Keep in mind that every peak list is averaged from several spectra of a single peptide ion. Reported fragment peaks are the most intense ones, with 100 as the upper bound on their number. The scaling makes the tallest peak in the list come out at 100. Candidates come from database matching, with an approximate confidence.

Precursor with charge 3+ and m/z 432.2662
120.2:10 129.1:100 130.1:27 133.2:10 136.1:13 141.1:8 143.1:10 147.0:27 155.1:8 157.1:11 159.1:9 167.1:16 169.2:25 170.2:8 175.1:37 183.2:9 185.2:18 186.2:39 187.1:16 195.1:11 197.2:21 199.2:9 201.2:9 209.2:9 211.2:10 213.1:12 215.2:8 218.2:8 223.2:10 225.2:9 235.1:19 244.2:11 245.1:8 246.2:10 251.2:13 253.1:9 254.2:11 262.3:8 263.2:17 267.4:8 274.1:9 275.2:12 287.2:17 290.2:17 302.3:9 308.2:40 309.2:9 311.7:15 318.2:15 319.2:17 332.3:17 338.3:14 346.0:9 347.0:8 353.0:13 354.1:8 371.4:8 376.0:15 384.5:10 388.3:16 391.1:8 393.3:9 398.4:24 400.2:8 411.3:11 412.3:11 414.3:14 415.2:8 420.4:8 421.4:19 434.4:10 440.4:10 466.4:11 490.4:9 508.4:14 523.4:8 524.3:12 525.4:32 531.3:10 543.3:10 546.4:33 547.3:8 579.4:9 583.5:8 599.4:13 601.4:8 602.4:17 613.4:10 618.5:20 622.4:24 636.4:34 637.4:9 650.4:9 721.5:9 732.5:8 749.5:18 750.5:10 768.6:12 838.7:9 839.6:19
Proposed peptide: GLHISQIITGKK
Confidence: 99%
Mods: none
Molecular formula: C58H103N17O16
Cleavages seen: 7 of 11
Stretches of unproven order: G1-H3, I8-T9
Assignments:
129.1  y1-H2O
275.2  y2
290.2  b3-H2O
308.2  b3
332.3  y3
421.4  b4
508.4  b5
546.4  y5
547.3  y5 M+1
636.4  b6
637.4  b6 M+1
732.5  b7-NH3
749.5  b7
750.5  b7 M+1

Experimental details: Sample from Zea mays. Frag. method: HCD. MS2 resolution: low (0.5 m/z tolerance).